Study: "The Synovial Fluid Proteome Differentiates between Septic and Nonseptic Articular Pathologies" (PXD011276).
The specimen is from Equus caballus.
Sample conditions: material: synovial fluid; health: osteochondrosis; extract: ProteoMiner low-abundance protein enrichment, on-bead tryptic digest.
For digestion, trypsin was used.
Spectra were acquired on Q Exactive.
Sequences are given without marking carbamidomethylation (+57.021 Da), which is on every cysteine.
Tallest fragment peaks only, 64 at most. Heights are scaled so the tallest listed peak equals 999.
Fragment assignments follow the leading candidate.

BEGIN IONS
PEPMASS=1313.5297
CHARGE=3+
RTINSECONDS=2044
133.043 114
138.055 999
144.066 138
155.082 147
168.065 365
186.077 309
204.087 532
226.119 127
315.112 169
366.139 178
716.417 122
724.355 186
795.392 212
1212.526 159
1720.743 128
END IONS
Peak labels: 724.355 -> y6 | 795.392 -> y7 +A | 1212.526 -> y11 | 1720.743 -> y17 | 315.112 -> b3 +CPG | 133.043 -> a1 | 226.119 -> internal PGA
Shortlist: {"CPGCGQGVQAGCPGACVEEEDGGPPAEGCAEAGGCFRK": 0.60}